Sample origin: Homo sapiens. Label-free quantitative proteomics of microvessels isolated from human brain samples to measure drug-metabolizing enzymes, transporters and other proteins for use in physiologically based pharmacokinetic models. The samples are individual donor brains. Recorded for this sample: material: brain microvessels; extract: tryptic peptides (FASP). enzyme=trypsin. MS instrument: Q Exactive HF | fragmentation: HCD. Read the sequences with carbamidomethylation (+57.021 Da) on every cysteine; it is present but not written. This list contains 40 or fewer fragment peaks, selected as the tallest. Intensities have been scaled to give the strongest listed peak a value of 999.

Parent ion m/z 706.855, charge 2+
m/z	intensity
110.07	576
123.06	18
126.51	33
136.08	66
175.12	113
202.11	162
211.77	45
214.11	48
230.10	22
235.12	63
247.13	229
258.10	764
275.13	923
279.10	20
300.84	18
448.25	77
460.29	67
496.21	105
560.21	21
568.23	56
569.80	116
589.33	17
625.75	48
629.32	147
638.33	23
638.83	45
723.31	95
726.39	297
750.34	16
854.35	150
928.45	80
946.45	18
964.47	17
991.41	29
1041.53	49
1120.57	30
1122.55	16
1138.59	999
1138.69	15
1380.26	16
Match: HHPISDHEATLR 50%; or HHPLSDHEATLR 50%
These differ only by I and L, which have the same mass.
Neutral mass: 1411.695 Da
Annotation, taking the likeliest candidate: 175.12 y_1; 460.29 y_4; 589.33 y_5; 726.39 y_6; 928.45 y_8; 1041.53 y_9; 1138.59 y_10; 569.80 y_10^2; 638.33 y_11^2; 275.13 b_2; 1120.57 y_10-H2O; 629.32 y_11-H2O^2; 247.13 a_2; 235.12 internal-HP; 110.07 Imm-H